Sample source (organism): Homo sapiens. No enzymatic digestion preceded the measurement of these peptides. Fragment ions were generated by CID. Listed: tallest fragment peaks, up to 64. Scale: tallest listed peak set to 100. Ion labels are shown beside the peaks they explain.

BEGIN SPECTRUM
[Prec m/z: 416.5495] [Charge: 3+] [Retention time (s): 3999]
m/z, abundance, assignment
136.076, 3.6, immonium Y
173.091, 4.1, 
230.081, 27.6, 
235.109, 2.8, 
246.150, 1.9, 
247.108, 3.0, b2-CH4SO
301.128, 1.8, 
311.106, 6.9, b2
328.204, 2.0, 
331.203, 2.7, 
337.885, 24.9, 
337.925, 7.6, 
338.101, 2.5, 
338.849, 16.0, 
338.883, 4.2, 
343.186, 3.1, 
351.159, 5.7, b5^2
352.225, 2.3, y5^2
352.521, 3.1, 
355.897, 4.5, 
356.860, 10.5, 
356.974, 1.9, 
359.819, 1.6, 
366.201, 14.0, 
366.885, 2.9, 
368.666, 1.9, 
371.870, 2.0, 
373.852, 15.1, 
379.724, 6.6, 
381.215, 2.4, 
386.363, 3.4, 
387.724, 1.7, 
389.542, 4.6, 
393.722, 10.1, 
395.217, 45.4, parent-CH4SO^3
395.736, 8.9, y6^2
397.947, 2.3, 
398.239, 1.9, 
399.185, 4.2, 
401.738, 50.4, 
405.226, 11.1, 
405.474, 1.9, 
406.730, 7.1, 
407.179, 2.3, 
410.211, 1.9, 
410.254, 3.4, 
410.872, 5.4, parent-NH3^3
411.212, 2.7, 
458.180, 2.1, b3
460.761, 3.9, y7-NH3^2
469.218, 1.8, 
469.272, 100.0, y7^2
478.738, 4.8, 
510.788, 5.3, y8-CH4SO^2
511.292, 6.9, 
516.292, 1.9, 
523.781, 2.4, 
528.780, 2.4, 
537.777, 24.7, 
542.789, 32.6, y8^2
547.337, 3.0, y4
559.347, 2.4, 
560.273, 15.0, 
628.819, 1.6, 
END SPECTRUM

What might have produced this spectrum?
1. YM(+15.99)FSRPFRK - very high